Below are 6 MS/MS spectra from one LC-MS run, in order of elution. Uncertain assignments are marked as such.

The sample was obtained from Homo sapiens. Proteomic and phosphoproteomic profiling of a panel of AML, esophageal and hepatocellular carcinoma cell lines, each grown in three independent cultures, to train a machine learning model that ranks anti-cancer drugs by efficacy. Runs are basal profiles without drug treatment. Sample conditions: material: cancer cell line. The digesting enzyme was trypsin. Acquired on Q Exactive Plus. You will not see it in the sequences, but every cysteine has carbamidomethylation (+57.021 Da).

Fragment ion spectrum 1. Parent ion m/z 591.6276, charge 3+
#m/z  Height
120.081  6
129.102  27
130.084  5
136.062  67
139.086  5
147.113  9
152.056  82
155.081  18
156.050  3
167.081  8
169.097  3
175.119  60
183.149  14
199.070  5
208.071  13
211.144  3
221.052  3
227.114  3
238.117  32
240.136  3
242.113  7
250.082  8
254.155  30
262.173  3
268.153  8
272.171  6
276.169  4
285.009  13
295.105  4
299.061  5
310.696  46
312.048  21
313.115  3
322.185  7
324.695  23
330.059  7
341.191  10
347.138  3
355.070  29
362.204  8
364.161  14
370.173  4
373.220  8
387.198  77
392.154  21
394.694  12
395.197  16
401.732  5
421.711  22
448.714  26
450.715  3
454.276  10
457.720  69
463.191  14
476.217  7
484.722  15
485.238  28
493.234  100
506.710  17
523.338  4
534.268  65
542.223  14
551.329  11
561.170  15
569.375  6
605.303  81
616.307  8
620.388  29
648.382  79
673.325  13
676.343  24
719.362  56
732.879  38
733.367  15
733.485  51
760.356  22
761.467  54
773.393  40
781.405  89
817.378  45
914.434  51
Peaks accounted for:
  147.11 y1 +K
  362.20 y4 +SGA
  506.71 y11++
  211.14 b2 +LP
  454.28 b4 +SR
  551.33 b5 +P
  276.17 b5++
  648.38 b6 +P
  324.70 b6++
  761.47 b7 +L
  129.10 y1-H2O
  130.08 y1-NH3
  616.31 y7-H3PO4
  673.33 y8-H3PO4
  760.36 y9-H3PO4
  817.38 y10-H3PO4
  914.43 y11-H3PO4
  457.72 y11-H3PO4++
  732.88 y16-H3PO4++
  781.41 y17-H3PO4++
  183.15 a2
  523.34 a5
  620.39 a6
  242.11 int(PGS)
  341.19 int(PSR)
Likeliest peptide: LPSRPPLPGSGGS(+79.97)QSGAK - likely; alternatively LPSRPPLPGS(+79.97)GGSQSGAK - unlikely; alternatively LPSRPPLPGSGGSQS(+79.97)GAK - unlikely

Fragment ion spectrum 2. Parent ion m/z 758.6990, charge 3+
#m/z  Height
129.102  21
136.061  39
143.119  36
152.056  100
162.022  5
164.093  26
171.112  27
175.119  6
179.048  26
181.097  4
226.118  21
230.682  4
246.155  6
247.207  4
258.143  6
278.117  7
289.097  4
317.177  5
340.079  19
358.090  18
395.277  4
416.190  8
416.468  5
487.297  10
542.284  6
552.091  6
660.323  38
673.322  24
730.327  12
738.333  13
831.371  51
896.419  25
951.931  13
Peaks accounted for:
  175.12 y1 +R
  246.16 y2 +A
  487.30 y5 +AAV
  730.33 y6 +Y(+79.97)
  831.37 y7 +T
  416.19 y7++
  738.33 y13++
  896.42 y16++ +STK
  171.11 b2 +AV
  258.14 b3 +S
  951.93 y17-NH3++
  143.12 a2
Likeliest peptide: AVSPQSTKPM(+15.99)AESITY(+79.97)AAVAR - probable

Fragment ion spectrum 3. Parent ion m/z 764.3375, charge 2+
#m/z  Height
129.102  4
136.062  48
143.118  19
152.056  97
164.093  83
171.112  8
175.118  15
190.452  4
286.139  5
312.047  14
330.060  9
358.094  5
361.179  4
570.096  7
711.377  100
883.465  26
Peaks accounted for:
  175.12 y1 +R
  361.18 y3 +GE
  171.11 b2 +GL
  286.14 b3 +D
  711.38 y7-H3PO4
  883.47 y9-H3PO4
  143.12 a2
Likeliest peptide: GLDSSSTAPS(+79.97)ALGER - probable

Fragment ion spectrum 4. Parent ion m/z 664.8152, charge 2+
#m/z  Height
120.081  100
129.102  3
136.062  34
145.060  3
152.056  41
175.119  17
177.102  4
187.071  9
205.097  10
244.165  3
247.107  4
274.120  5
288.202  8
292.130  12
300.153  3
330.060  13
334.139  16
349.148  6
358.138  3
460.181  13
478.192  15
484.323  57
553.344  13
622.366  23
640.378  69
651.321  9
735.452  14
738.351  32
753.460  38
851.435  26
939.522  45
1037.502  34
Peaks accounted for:
  175.12 y1 +R
  288.20 y2 +I
  484.32 y4 +PV
  651.32 y5 +S(+79.97)
  738.35 y6 +S
  851.44 y7 +I
  1037.50 y9 +GE
  145.06 b2 +SG
  292.13 b3 +F
  349.15 b4 +G
  478.19 b5 +E
  553.34 y5-H3PO4
  640.38 y6-H3PO4
  753.46 y7-H3PO4
  939.52 y9-H3PO4
  274.12 b3-H2O
  460.18 b5-H2O
  177.10 int(GF-CO)
  187.07 int(GE)
  205.10 int(GF)
  300.15 int(GEI)
  334.14 int(FGE)
  120.08 Imm-F
Likeliest peptide: SGFGEISS(+79.97)PVIR - confident

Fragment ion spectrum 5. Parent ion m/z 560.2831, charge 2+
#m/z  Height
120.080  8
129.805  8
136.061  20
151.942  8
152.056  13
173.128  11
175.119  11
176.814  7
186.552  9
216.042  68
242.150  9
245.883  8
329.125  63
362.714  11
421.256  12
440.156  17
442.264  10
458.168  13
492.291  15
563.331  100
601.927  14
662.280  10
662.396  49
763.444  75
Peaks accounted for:
  175.12 y1 +R
  421.26 y3 +VF
  492.29 y4 +A
  563.33 y5 +A
  662.40 y6 +V
  763.44 y7 +T
  458.17 b3 +Y(+79.97)LT
  440.16 b3-H2O
  216.04 a1
  329.13 a2
  242.15 int(VAA)
  120.08 Imm-F
Likeliest peptide: Y(+79.97)LTVAAVFR - confident

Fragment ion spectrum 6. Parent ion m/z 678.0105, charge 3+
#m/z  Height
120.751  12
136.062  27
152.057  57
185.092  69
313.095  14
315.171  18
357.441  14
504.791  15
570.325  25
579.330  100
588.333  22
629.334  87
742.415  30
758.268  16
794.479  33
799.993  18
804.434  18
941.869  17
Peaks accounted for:
  629.33 y5
  315.17 y5++
  742.42 y6 +L
  804.43 y13++
  185.09 a2
Likeliest peptide: DPPDPY(+79.97)VSLLLLPDKNR - unlikely; alternatively DPPDPYVS(+79.97)LLLLPDKNR - unlikely